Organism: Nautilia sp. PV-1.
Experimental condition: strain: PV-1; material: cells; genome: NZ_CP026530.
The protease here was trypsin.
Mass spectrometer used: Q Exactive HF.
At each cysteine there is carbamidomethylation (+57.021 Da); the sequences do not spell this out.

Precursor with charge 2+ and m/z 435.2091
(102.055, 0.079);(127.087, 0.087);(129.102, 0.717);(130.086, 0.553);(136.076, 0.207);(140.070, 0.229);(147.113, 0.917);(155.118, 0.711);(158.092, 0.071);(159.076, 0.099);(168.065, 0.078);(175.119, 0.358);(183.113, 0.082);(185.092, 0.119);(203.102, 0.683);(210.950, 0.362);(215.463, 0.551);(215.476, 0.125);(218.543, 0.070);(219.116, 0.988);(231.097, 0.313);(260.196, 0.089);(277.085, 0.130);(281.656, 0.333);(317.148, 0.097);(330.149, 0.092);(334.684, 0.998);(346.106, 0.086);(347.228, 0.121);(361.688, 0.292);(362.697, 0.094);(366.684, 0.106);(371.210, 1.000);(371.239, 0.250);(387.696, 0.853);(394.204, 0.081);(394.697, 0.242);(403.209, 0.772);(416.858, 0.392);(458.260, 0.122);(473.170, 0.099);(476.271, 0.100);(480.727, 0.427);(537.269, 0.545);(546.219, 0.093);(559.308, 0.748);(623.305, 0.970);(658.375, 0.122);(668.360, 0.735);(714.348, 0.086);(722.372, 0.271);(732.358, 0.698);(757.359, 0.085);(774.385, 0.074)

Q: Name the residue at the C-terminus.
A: K, that is, lysine.

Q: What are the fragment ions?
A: y1 (147.11), y2 (260.20), y3 (347.23), y4 (476.27), y5 (623.31), y6 (722.37), y6++ (361.69), y1-H2O (129.10), y1-NH3 (130.09), y4-H2O (458.26), y5-CH4SO (559.31), y6-CH4SO (658.38), b2-CH4SO (183.11), b3-CH4SO (330.15), b5-CH4SO (546.22), a2 (219.12), p-CH4SO++ (403.21), Imm-E (102.06)

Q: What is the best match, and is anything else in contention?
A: M[Oxidation]VM[Oxidation]ESIK (prob. 0.99)

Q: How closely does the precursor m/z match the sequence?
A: Compared with the calculated m/z (435.2090), the error amounts to +0.3 ppm.